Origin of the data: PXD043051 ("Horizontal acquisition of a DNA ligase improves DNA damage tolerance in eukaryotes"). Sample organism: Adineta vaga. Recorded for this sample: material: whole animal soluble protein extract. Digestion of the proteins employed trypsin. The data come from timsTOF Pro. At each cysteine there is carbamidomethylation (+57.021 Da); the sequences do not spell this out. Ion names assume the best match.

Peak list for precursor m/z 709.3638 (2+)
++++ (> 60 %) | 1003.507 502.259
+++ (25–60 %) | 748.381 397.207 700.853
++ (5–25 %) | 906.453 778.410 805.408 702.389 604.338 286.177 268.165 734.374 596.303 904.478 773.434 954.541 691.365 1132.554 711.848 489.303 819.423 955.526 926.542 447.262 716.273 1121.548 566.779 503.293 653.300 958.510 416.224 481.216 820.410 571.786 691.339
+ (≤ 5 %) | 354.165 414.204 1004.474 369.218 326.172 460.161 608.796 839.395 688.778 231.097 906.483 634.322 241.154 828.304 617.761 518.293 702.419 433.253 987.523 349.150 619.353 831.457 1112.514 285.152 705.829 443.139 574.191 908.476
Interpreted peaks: y5+ at 489.303; y6+ at 604.338; y7+ at 691.365; y8+ at 748.381; y9+ at 819.423; y10+ at 906.453; y11+ at 1003.507; y11++ at 502.259; y12+ at 1132.554; y12++ at 566.779; b3+ at 286.177; y13-NH3++ at 608.796; b3-H2O+ at 268.165; b4-H2O+ at 397.207; precursor-NH3++ at 700.853; internal TE at 231.097
First choice: ALTEPSAGSDAASIK
Reliability: 0.99
Other possibilities: nothing close
Theoretical neutral mass: 1416.7096 Da | Precursor mass error: +2.4 ppm | Backbone bonds with an ion: 8 of 14 | Precursor neutral mass: 1416.713 Da